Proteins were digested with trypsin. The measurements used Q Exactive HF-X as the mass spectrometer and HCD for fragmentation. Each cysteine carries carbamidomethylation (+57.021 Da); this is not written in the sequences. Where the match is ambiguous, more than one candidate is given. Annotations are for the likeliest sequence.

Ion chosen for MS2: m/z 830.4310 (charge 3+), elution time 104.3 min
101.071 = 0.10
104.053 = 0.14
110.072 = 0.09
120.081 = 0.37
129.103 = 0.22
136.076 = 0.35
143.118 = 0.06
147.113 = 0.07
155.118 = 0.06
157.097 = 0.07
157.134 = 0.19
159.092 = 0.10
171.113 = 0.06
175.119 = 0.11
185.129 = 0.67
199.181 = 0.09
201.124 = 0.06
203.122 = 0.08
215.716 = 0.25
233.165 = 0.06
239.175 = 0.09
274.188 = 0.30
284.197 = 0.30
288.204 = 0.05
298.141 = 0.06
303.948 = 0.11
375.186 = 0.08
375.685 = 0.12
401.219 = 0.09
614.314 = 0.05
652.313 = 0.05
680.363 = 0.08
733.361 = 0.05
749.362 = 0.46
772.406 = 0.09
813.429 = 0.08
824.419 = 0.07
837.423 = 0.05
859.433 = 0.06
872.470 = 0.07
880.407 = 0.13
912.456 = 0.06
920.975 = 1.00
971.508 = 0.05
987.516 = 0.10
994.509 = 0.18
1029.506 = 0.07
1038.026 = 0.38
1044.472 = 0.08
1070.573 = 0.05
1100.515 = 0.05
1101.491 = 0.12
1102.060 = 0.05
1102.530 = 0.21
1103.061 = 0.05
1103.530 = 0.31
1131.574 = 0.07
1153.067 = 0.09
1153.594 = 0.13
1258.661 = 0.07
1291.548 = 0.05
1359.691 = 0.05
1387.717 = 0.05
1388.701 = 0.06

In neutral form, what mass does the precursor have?
Taking the proton mass 1.00728 off the m/z and then multiplying by 3 gives 2488.271 Da.

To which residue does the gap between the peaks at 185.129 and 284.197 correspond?
The gap comes to 99.068. The residue that fits is valine (V), residue mass 99.068.

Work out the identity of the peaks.
y1 +R at 175.119, y2 +V at 274.188, y7 at 859.433, y8 +K at 987.516, y12 at 1387.717, y14++ +GV at 772.406, y17++ +PAE at 920.975, y18++ +F at 994.509, y19++ +S at 1038.026, b2 +IA at 185.129, b3 +V at 284.197, y5-NH3 at 614.314, y17-NH3++ at 912.456, y19-NH3++ at 1029.506, a2 at 157.134, precursor-H2O+++ at 824.419, internal GV-CO at 129.103, internal AV-CO at 143.118, internal GV at 157.097, internal AV at 171.113, internal PAE at 298.141, imm M at 104.053, imm F at 120.081

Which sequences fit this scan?
IAVMSFPAEGVESAIKNNIEDVR [99%]

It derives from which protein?
Cyclin-G-associated kinase (Gak, Q99KY4), residues 415 to 437.

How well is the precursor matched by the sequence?
The theoretical value, m/z 830.4283, yields a relative error of +3.2 ppm.

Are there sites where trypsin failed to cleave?
1, located after K16.

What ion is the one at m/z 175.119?
The ion at m/z 175.119 is y1, corresponding to the last residue (R), charge 1+.